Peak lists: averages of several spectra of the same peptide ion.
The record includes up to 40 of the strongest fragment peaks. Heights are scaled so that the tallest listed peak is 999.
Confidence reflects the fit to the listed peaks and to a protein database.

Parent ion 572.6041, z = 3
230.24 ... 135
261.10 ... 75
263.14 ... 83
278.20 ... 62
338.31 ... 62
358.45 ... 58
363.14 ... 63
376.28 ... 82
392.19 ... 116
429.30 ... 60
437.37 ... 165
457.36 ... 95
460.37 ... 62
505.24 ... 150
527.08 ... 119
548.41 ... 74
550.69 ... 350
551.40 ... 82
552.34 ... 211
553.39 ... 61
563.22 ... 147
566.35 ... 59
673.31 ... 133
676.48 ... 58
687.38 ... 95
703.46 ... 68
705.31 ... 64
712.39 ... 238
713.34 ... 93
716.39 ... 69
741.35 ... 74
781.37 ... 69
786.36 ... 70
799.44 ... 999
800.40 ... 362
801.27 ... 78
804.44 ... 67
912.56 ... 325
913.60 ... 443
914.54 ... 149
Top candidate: IM[Oxidation]DELSVISC[Carbamidomethyl]DVYR (confidence 99%)
PTMs: oxidation on M2 and carbamidomethylation on C10
Theoretical neutral mass: 1714.7906 Da
Intensity explained: 55%
Protein match: Phosphoenolpyruvate carboxylase (ppc, P00864)
Protein's organism: Escherichia coli
Fragment assignments: y2 = 338.31; y3 = 437.37; y4 = 552.34; y5 = 712.39; y6 = 799.44; y7 = 912.56; b2 = 261.10; b3 = 376.28; b4 = 505.24; b6 = 705.31; b7 = 804.44; y6-H2O = 781.37; b6-H2O = 687.38; b7-H2O = 786.36; y4 isotope = 553.39; y5 isotope = 713.34; y6 isotope = 800.40

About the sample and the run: The sample derives from Escherichia coli. Fragmented by HCD. MS2 resolution: low (0.5 m/z tolerance).